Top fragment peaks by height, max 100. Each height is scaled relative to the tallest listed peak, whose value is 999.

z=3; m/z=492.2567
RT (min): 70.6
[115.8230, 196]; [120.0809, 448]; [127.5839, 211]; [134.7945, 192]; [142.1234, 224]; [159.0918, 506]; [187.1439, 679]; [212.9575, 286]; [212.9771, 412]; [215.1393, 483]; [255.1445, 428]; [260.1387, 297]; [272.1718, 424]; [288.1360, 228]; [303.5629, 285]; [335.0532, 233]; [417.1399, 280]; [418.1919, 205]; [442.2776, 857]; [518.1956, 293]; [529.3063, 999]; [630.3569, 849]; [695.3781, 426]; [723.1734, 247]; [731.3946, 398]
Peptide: ITWDDLTTSGLPR (prob. 0.99)
PTMs: none; Molecular formula: C65H103N17O22; Precursor error: +1.3 ppm; Backbone bonds with an ion: 5 of 12; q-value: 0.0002; From protein: Epimerase family protein SDR39U1 (SDR39U1, Q17QH8); Position in protein: 39-51; Organism: Bos taurus; Precursor neutral mass: 1473.748 Da
Interpreted peaks: {"159.0918": "imm W", "187.1439": "a2", "215.1393": "b2", "255.1445": "y2-NH3", "260.1387": "int(TW-CO)", "272.1718": "y2", "288.1360": "int(TW)", "417.1399": "int(WDD)", "442.2776": "y4", "529.3063": "y5", "630.3569": "y6"}

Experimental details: In terms of species, the sample is from Bos taurus. The sample: strain: German Holstein; material: kidney cortex and medulla; medium: total mixed ration, 15% crude protein. The digestion used trypsin. Mass spectrometer: Q Exactive HF.